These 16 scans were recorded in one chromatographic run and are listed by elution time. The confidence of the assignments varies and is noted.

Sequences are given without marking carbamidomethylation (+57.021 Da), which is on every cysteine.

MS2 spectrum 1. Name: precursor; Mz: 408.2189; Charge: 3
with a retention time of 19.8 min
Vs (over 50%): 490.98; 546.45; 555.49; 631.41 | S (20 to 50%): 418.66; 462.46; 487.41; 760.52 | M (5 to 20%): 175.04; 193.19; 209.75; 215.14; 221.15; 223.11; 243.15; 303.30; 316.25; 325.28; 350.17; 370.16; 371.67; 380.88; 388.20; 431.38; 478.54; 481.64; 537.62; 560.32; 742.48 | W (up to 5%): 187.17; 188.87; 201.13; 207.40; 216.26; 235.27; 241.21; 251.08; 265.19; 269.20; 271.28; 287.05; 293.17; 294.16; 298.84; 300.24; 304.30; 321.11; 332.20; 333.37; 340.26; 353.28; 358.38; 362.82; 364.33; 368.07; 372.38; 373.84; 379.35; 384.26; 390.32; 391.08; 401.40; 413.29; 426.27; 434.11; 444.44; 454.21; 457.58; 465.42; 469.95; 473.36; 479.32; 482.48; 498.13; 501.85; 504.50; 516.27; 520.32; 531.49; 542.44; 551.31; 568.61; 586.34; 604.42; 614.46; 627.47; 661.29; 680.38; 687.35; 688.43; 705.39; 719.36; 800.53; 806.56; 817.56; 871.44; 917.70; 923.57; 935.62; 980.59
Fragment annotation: 175.04 -> y1; 303.30 -> y2; 431.38 -> y3; 560.32 -> y4; 631.41 -> y5; 316.25 -> y5^2; 760.52 -> y6; 380.88 -> y6^2; 923.57 -> y7; 462.46 -> y7^2; 980.59 -> y8; 490.98 -> y8^2; 555.49 -> y9^2; 243.15 -> b2; 300.24 -> b3; 371.67 -> y6-18^2; 546.45 -> y9-18^2; 215.14 -> a2
Assignment: IEGYEAEKKR (confidence 99%)
Bond coverage: 9 of 9; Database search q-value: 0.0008; Observed mass: 1221.635 Da

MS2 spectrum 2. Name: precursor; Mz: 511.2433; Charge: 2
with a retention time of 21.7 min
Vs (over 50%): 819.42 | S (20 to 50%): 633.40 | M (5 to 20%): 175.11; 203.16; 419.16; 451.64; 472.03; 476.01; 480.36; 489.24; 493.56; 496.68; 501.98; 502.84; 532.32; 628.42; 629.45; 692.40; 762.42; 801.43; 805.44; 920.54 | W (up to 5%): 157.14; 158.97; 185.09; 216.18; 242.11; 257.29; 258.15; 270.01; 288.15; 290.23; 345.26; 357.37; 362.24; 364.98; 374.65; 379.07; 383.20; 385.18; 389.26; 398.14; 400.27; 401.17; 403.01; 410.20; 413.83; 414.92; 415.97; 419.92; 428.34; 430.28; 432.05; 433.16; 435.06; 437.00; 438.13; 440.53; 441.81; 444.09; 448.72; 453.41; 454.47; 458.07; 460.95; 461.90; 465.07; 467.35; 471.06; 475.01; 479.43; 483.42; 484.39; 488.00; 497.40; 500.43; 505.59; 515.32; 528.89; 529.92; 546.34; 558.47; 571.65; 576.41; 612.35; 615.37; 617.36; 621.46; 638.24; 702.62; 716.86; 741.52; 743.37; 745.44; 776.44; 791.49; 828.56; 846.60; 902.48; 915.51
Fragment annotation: 290.23 -> y2; 419.16 -> y3; 532.32 -> y4; 633.40 -> y5; 762.42 -> y6; 819.42 -> y7; 920.54 -> y8; 203.16 -> b2; 389.26 -> b4; 157.14 -> y1-18; 515.32 -> y4-17; 615.37 -> y5-18; 801.43 -> y7-18; 902.48 -> y8-18; 185.09 -> b2-18; 242.11 -> b3-18; 175.11 -> a2 or y1
Assignment: TTGETLEDR (confidence 99%)
Bond coverage: 7 of 8; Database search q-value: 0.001; Observed mass: 1020.472 Da

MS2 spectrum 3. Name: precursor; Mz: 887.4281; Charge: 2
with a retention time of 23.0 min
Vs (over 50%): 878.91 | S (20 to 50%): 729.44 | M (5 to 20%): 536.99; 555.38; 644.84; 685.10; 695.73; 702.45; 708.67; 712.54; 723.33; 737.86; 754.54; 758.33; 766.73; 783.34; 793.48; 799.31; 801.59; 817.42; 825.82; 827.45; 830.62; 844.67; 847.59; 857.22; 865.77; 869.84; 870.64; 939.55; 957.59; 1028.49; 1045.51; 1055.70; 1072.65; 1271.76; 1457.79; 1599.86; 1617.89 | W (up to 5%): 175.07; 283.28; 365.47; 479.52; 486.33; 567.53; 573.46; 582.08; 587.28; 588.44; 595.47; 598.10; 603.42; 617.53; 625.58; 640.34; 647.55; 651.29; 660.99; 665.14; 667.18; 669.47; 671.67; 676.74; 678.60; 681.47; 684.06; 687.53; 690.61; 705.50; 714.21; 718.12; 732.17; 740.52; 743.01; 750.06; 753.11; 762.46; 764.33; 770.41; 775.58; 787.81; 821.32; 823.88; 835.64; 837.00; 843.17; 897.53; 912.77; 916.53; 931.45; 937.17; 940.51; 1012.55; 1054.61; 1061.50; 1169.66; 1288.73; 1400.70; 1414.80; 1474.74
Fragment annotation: 729.44 -> y6; 957.59 -> y8; 1072.65 -> y9; 536.99 -> y9^2; 1288.73 -> y11; 644.84 -> y11^2; 1474.74 -> y13; 486.33 -> b5; 587.28 -> b6; 702.45 -> b7; 817.42 -> b8; 1045.51 -> b10; 1599.86 -> b15; 712.54 -> y6-17; 827.45 -> y7-17; 939.55 -> y8-18; 1054.61 -> y9-18; 1055.70 -> y9-17; 1169.66 -> y10-18; 1271.76 -> y11-17; 1400.70 -> y12-17; 1457.79 -> y13-17; 283.28 -> b3-17; 799.31 -> b8-18; 1028.49 -> b10-17; 878.91 -> parent-18^2; 588.44 -> b6+i
Assignment: NGKGETDDIDNLGNRR (confidence 99%)
Bond coverage: 7 of 15; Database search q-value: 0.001; Observed mass: 1772.842 Da

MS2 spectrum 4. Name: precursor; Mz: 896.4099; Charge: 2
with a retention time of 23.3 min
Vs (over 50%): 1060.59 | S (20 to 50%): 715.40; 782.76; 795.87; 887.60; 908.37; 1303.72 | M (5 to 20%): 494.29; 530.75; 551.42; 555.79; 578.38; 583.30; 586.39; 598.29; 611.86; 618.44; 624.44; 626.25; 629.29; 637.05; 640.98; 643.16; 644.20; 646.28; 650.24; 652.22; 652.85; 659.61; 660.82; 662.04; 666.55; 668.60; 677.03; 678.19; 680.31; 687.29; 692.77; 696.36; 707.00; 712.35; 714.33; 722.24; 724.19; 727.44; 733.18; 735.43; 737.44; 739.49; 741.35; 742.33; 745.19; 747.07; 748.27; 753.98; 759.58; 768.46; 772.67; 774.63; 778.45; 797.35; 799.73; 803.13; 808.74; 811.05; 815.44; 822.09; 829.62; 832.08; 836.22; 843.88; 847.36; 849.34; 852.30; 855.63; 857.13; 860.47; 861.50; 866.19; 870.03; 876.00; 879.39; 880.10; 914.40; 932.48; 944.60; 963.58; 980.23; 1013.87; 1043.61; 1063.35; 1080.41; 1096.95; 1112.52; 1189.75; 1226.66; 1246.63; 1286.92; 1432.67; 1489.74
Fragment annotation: 737.44 -> y6; 963.58 -> y8; 1060.59 -> y9; 1189.75 -> y10; 1246.63 -> y11; 1303.72 -> y12; 1432.67 -> y13; 1489.74 -> y14; 1043.61 -> y9-17; 714.33 -> b8-18; 715.40 -> b8-17; 908.37 -> b10-18; 887.60 -> parent-18^2
Assignment: SNTGEGGEPPERFGTEK (confidence 99%)
Bond coverage: 8 of 16; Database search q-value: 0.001; Observed mass: 1790.805 Da

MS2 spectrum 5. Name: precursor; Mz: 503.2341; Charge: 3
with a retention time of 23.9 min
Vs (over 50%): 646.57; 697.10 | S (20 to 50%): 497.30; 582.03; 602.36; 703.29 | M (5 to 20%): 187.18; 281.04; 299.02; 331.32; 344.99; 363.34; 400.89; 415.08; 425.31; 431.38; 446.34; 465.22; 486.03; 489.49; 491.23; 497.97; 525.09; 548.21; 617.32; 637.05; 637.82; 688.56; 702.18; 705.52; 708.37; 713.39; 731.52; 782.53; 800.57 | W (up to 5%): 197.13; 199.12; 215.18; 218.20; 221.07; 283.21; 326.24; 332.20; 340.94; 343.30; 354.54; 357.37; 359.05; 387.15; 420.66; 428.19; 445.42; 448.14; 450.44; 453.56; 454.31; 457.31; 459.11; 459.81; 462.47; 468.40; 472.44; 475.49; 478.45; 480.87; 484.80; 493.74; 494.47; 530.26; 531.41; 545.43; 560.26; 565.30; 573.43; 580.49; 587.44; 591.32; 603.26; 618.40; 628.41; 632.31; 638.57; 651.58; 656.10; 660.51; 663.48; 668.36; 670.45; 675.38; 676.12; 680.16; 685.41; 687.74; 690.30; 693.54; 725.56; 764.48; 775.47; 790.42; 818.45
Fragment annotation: 331.32 -> y3; 446.34 -> y4; 545.43 -> y5; 602.36 -> y6; 703.29 -> y7; 800.57 -> y8; 400.89 -> y8^2; 582.03 -> y11^2; 548.21 -> b5; 708.37 -> b6; 782.53 -> y8-18; 415.08 -> b4-18; 637.05 -> b12-18^2 or y12-18^2; 497.30 -> parent-18^3; 603.26 -> y6+i
Assignment: GCKSDCPTGVDLAK (confidence 99%)
Bond coverage: 8 of 13; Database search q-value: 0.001; Observed mass: 1506.680 Da

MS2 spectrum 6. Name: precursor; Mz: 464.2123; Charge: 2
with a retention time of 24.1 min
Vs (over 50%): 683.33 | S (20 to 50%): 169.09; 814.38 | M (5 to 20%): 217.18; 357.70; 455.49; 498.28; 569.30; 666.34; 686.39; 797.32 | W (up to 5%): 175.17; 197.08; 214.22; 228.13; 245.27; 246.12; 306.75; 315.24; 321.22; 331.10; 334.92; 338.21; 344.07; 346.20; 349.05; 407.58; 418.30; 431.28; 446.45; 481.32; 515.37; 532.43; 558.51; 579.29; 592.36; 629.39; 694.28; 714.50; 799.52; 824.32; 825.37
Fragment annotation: 175.17 -> y1; 338.21 -> y2; 498.28 -> y3; 569.30 -> y4; 683.33 -> y5; 814.38 -> y6; 245.27 -> b2; 481.32 -> y3-17; 666.34 -> y5-17; 797.32 -> y6-17; 217.18 -> a2; 455.49 -> parent-18^2
Assignment: LMNACYR (confidence 99%)
Bond coverage: 6 of 6; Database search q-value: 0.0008; Observed mass: 926.410 Da

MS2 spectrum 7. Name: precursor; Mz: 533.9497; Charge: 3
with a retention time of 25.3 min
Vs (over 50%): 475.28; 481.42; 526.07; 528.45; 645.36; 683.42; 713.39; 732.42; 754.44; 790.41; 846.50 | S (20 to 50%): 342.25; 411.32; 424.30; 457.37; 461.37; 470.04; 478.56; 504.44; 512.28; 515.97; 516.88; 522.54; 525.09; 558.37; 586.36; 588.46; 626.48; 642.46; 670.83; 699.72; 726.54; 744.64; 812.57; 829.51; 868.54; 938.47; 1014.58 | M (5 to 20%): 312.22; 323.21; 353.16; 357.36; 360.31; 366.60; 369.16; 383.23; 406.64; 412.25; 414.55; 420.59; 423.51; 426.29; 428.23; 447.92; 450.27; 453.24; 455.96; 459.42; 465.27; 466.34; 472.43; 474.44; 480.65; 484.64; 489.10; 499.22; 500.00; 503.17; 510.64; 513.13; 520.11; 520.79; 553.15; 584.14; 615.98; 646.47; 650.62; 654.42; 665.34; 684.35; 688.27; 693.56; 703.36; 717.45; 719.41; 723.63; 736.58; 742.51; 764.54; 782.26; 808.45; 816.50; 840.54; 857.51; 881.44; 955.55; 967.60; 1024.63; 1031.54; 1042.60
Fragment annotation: 312.22 -> y2; 411.32 -> y3; 558.37 -> y4; 645.36 -> y5; 732.42 -> y6; 846.50 -> y7; 459.42 -> y8^2; 383.23 -> b3; 512.28 -> b4; 626.48 -> b5; 683.42 -> b6; 342.25 -> b6^2; 754.44 -> b7; 868.54 -> b8; 955.55 -> b9; 1042.60 -> b10; 713.39 -> b13^2; 513.13 -> b4+i; 646.47 -> y5+i; 684.35 -> b6+i
Assignment: RLLENGANSSFVHR (confidence 99%)
Bond coverage: 11 of 13; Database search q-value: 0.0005; Observed mass: 1598.827 Da

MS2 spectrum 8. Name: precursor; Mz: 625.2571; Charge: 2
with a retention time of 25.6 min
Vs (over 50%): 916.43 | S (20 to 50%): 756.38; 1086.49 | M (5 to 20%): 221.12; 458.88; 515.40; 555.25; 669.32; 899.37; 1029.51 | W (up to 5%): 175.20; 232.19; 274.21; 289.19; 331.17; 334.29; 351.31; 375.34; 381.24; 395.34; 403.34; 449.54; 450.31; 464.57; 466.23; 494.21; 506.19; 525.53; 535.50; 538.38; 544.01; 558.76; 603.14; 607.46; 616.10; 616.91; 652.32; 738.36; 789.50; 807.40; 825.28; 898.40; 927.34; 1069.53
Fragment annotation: 175.20 -> y1; 232.19 -> y2; 395.34 -> y3; 555.25 -> y4; 669.32 -> y5; 756.38 -> y6; 916.43 -> y7; 458.88 -> y7^2; 1029.51 -> y8; 515.40 -> y8^2; 1086.49 -> y9; 221.12 -> b2; 334.29 -> b3; 738.36 -> y6-18; 898.40 -> y7-18; 899.37 -> y7-17
Assignment: YGICSNCYGR (confidence 99%)
Bond coverage: 9 of 9; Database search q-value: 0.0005; Observed mass: 1248.500 Da

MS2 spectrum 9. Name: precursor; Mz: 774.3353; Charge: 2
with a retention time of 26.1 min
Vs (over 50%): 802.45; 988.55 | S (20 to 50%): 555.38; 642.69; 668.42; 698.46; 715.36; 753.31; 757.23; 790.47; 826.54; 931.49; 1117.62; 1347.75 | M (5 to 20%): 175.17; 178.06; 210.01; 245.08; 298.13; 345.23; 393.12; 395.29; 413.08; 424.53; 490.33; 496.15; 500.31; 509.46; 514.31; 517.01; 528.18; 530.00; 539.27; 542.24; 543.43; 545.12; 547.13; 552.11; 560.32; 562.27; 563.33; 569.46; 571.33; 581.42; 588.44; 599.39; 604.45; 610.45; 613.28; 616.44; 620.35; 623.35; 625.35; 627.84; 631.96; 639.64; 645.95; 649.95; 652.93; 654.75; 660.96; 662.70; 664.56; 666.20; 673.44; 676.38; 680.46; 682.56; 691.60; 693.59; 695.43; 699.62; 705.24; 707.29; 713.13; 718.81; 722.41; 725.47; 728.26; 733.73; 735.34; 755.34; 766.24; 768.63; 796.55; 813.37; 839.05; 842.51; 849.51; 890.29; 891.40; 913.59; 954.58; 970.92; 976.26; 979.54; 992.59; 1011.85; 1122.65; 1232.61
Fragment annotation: 175.17 -> y1; 345.23 -> y3; 555.38 -> y5; 715.36 -> y6; 802.45 -> y7; 931.49 -> y8; 988.55 -> y9; 1117.62 -> y10; 1232.61 -> y11; 1347.75 -> y12; 560.32 -> b5; 913.59 -> y8-18; 298.13 -> b3-18; 413.08 -> b4-18; 542.24 -> b5-18; 728.26 -> b7-18
Assignment: EADDEGESCPIAVR (confidence 99%)
Bond coverage: 10 of 13; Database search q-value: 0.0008; Observed mass: 1546.656 Da

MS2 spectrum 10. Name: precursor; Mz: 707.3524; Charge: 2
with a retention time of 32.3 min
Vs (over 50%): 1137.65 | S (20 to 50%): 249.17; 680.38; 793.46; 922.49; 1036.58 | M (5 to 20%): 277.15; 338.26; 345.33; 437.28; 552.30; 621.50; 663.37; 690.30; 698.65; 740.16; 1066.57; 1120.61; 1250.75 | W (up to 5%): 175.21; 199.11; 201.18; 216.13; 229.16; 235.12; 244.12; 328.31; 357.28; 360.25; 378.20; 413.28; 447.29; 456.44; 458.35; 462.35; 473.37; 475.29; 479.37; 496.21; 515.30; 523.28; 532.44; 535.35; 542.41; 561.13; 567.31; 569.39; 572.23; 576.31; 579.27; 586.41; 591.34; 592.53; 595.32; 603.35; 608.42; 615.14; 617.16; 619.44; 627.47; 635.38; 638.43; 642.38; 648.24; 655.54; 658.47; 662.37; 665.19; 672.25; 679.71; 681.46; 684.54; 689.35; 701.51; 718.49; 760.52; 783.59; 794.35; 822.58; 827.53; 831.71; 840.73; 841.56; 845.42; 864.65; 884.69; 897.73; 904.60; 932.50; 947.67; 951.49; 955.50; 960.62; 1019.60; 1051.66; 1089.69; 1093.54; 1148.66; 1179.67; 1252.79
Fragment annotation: 175.21 -> y1; 338.26 -> y2; 437.28 -> y3; 552.30 -> y4; 680.38 -> y5; 793.46 -> y6; 922.49 -> y7; 1036.58 -> y8; 1137.65 -> y9; 1250.75 -> y10; 277.15 -> b2; 378.20 -> b3; 662.37 -> y5-18; 663.37 -> y5-17; 1120.61 -> y9-17; 360.25 -> b3-18; 475.29 -> b4-17; 603.35 -> b5-18; 845.42 -> b7-17; 249.17 -> a2; 698.65 -> parent-18^2; 681.46 -> y5+i; 794.35 -> y6+i
Assignment: YITNEIQDVYR (confidence 99%)
Bond coverage: 10 of 10; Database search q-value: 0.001; Observed mass: 1412.690 Da

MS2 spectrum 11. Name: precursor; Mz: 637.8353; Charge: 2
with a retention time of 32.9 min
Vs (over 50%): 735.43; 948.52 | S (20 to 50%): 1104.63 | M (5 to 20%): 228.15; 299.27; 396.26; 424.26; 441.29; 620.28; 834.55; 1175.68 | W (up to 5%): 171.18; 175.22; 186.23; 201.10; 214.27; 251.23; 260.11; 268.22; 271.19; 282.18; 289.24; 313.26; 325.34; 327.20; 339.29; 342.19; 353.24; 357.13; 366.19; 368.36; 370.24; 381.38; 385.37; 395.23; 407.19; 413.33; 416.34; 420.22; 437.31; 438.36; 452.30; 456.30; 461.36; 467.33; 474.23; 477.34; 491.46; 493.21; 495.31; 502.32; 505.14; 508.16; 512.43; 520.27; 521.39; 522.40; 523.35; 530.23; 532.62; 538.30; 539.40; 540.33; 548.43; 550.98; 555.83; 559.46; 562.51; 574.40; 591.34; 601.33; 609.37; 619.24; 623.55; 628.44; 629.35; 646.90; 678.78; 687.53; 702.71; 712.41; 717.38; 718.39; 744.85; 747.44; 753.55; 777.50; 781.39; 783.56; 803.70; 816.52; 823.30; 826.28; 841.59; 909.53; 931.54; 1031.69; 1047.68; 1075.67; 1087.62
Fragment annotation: 452.30 -> y3; 735.43 -> y5; 368.36 -> y5^2; 834.55 -> y6; 948.52 -> y7; 1047.68 -> y8; 1104.63 -> y9; 1175.68 -> y10; 171.18 -> b2; 228.15 -> b3; 327.20 -> b4; 441.29 -> b5; 540.33 -> b6; 271.19 -> y2-18; 718.39 -> y5-17; 816.52 -> y6-18; 931.54 -> y7-17; 1087.62 -> y9-17; 424.26 -> b5-17; 523.35 -> b6-17; 299.27 -> a4; 413.33 -> a5; 512.43 -> a6
Assignment: VAGVNVPWYNR (confidence 99%)
Bond coverage: 7 of 10; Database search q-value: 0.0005; Observed mass: 1273.656 Da

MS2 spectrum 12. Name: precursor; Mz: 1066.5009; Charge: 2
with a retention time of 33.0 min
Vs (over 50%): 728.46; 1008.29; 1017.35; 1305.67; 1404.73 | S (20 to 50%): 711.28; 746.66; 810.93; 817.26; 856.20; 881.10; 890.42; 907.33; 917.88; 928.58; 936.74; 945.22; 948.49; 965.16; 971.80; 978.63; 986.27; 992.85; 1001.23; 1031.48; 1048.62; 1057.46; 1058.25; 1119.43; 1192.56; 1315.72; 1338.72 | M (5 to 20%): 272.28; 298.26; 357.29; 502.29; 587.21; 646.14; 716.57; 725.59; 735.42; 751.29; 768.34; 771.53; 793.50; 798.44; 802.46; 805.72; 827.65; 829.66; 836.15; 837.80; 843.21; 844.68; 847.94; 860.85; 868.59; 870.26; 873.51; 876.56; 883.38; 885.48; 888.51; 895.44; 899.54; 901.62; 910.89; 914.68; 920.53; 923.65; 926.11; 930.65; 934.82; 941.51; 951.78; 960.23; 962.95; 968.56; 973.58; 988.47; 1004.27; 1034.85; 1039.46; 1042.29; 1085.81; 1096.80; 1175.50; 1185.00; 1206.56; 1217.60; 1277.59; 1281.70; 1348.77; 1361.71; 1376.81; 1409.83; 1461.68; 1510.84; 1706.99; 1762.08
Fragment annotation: 502.29 -> y4; 728.46 -> y6; 827.65 -> y7; 1315.72 -> y11; 973.58 -> y16^2; 1017.35 -> y17^2; 948.49 -> b8; 1192.56 -> b10; 1305.67 -> b11; 1404.73 -> b12; 923.65 -> y8-17; 1008.29 -> y17-18^2; 298.26 -> b3-17; 1175.50 -> b10-17; 1277.59 -> a11; 920.53 -> a8 or b16-18^2; 1057.46 -> parent-18^2
Assignment: VSQSDYHMEDLVPELNQK (confidence 95%)
Bond coverage: 8 of 17; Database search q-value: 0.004; Observed mass: 2130.987 Da

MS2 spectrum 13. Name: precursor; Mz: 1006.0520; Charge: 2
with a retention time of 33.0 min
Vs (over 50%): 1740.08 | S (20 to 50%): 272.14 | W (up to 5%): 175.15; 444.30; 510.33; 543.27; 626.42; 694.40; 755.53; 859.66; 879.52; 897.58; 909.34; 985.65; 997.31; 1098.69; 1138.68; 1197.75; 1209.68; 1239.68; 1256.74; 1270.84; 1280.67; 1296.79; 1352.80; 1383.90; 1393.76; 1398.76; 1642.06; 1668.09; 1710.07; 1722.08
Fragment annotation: 175.15 -> y1; 272.14 -> y2; 897.58 -> y8; 444.30 -> b4; 755.53 -> b7; 1270.84 -> b11; 1383.90 -> b12; 1740.08 -> b16; 1239.68 -> y11-17; 1722.08 -> b16-18
Assignment: SVKEVVLPFDRLPGSDPR (confidence 90%)
Bond coverage: 7 of 17; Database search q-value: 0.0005; Observed mass: 2010.089 Da

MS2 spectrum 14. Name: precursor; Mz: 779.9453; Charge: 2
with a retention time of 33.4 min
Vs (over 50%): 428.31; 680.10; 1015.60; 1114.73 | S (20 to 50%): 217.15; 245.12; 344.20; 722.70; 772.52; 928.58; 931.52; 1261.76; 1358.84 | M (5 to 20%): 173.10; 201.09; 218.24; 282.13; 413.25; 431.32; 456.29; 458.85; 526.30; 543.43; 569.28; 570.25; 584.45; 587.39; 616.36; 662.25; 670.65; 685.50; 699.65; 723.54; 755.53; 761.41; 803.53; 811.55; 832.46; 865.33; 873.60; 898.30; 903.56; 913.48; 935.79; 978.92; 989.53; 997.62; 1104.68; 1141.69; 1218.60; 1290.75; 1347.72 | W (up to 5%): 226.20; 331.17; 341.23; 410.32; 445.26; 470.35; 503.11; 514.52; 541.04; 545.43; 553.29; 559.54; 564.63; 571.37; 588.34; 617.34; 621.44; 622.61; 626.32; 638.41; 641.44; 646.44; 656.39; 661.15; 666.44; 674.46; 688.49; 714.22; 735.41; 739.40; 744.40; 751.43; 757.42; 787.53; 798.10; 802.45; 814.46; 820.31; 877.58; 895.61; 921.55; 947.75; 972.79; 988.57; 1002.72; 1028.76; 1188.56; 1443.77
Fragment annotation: none
Assignment: no confident match
Observed mass: 1557.876 Da

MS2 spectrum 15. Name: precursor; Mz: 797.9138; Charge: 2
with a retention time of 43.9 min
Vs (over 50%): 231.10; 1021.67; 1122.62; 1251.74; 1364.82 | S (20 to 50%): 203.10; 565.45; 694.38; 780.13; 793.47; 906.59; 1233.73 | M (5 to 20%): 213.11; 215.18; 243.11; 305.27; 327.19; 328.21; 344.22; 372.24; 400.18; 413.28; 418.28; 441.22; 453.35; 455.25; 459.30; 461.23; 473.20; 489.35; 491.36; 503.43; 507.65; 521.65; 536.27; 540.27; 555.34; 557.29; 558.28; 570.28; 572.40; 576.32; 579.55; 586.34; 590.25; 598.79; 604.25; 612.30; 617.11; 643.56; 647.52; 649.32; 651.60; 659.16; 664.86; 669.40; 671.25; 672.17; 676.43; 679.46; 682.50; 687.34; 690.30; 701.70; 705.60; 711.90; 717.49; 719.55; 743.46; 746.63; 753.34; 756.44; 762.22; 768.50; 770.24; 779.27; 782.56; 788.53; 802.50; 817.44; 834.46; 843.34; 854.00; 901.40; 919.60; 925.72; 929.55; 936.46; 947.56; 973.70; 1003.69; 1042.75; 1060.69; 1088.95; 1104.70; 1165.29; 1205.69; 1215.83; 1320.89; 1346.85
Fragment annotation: 305.27 -> y3; 418.28 -> y4; 565.45 -> y5; 694.38 -> y6; 793.47 -> y7; 906.59 -> y8; 1021.67 -> y9; 1122.62 -> y10; 1251.74 -> y11; 1364.82 -> y12; 231.10 -> b2; 344.22 -> b3; 473.20 -> b4; 802.50 -> b7; 901.40 -> b8; 676.43 -> y6-18; 1003.69 -> y9-18; 1104.70 -> y10-18; 1233.73 -> y11-18; 1346.85 -> y12-18; 213.11 -> b2-18; 455.25 -> b4-18; 671.25 -> b6-18; 203.10 -> a2; 672.17 -> b6-18+i
Assignment: TEIETDLVEFLTGK (confidence 99%)
Bond coverage: 10 of 13; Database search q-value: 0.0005; Observed mass: 1593.813 Da

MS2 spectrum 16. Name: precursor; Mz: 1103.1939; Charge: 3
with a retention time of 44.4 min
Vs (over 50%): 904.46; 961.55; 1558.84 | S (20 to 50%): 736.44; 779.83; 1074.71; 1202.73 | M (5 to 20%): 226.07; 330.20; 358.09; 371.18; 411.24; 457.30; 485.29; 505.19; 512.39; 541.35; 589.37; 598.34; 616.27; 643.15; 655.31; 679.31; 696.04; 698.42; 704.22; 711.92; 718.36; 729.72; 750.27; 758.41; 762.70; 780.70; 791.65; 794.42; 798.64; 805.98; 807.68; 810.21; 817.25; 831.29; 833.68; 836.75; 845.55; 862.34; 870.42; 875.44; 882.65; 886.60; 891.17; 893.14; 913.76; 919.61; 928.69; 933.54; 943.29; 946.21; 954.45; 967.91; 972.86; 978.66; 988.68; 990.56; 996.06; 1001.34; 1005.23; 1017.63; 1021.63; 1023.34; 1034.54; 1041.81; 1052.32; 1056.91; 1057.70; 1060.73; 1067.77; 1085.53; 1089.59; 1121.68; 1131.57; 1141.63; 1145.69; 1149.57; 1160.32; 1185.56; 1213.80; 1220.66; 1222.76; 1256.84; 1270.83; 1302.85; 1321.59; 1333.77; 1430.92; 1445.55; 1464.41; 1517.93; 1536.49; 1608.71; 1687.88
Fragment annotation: 589.37 -> y6; 736.44 -> y7; 904.46 -> y9; 961.55 -> y10; 1074.71 -> y11; 1145.69 -> y12; 1202.73 -> y13; 1333.77 -> y14; 1558.84 -> y16; 779.83 -> y16^2; 1687.88 -> y17; 330.20 -> b3; 978.66 -> b9; 1220.66 -> b11; 875.44 -> b16^2; 718.36 -> y7-18; 886.60 -> y9-18; 411.24 -> b4-18; 512.39 -> b5-18; 698.42 -> b7-18; 845.55 -> b8-18; 1089.59 -> b10-18
Assignment: EVTVTDAFDELVETAEPQMGAIGPAFGADAQK (confidence 90%)
Bond coverage: 13 of 31; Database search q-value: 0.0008; Observed mass: 3306.560 Da

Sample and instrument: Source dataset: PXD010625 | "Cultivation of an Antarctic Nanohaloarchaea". Conditions of this sample: run type: fraction series; organism: Candidatus Nanohaloarchaeum antarcticus with Halorubrum lacusprofundi (enrichment co-culture); material: cells (whole cell protein extract); extract: SDS-PAGE gel slice, in-gel trypsin digest; fraction: gel slice 175-315 kDa. The proteins underwent trypsin digestion. Acquired on Orbitrap Fusion Lumos. Fragment m/z values are accurate only to about 0.5.